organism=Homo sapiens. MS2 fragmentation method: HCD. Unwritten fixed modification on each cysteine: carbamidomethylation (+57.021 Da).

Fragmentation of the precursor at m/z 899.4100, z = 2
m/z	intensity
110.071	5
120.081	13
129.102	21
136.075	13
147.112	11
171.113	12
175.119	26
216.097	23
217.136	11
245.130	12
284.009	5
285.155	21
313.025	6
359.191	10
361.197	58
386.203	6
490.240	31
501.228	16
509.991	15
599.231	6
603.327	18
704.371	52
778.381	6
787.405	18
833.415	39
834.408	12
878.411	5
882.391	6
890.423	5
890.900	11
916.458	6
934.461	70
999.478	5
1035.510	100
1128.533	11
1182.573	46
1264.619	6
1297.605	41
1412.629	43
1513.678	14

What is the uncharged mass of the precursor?
1796.805 Da. Working: subtract the proton mass 1.00728 from the m/z, then multiply by 2.

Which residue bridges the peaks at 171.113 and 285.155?
The step is 114.042; asparagine (N) has residue mass 114.043 and matches it.

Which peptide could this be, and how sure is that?
LGNTDDFTTETLEWR, probability 0.90

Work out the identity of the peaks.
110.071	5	n/a
120.081	13	imm. F
129.102	21	n/a
136.075	13	n/a
147.112	11	n/a
171.113	12	b2
175.119	26	y1
216.097	23	NT internal
217.136	11	n/a
245.130	12	n/a
284.009	5	n/a
285.155	21	b3
313.025	6	n/a
359.191	10	n/a
361.197	58	y2
386.203	6	b4
490.240	31	y3
501.228	16	b5
509.991	15	n/a
599.231	6	b6-NH3
603.327	18	y4
704.371	52	y5
778.381	6	n/a
787.405	18	n/a
833.415	39	y6
834.408	12	n/a
878.411	5	n/a
882.391	6	n/a
890.423	5	n/a
890.900	11	p-NH3^2
916.458	6	y7-H2O
934.461	70	y7
999.478	5	n/a
1035.510	100	y8
1128.533	11	n/a
1182.573	46	y9
1264.619	6	n/a
1297.605	41	y10
1412.629	43	y11
1513.678	14	y12

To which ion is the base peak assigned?
Identity of m/z 1035.510: y8 - the last 8 residues (TTETLEWR), charge 1+.

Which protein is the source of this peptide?
Thioredoxin domain-containing protein 9 (TXNDC9, O14530), residues 164 to 178.

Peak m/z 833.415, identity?
m/z 833.415: y6, the last 6 residues (ETLEWR), charge 1+.